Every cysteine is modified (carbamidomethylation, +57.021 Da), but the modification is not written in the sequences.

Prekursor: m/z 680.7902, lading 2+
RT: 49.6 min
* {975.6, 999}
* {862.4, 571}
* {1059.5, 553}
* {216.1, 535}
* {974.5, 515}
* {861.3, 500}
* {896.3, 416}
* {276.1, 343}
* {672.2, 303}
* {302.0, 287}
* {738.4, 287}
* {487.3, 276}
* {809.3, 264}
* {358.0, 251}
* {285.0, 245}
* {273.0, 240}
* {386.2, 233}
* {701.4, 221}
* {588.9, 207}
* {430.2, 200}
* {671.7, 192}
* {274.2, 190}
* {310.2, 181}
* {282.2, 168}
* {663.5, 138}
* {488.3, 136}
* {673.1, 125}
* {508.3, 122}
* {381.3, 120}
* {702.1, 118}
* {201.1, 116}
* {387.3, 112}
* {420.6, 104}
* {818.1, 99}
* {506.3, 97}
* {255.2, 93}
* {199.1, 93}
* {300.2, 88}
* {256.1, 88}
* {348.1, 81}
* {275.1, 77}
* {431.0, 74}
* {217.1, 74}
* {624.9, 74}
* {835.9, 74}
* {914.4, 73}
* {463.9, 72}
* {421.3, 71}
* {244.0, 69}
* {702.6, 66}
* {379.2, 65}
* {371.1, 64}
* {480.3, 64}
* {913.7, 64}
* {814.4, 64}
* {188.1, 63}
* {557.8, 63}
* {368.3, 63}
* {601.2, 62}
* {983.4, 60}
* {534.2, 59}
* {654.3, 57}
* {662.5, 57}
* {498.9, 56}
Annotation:
379.2  y3 +TMK
508.3  y4 +E
738.4  y6 +TE
809.3  y7 +A
896.3  y8 +S
1059.5  y9 +Y
302.0  b2 +WD
534.2  b4-H2O
672.2  precursor-H2O^2
Sequence: WDYSATEETMK
Match probability: 0.99
Modifications: none
Chemical formula: C59H85N13O22S
Theoretical neutral mass: 1359.5653 Da
Precursor error: +0.4 ppm
Matched intensity: 21%
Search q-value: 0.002
Protein match: Lariat debranching enzyme (Dbr1, Q923B1)
Stretches of unproven order: W1-D2, T6-E7, T9-K11

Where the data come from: This sample is of Mus musculus origin. Recorded for this sample: material: oncogene-expressing (E1A, HRas G12V) mouse embryonic fibroblasts; genotype: Rnf144b knockdown (shRNA); medium: DMEM with 10% FBS. Digest: trypsin. These are HCD spectra acquired on Orbitrap Eclipse. Expect fragment mass errors of up to 0.5 m/z.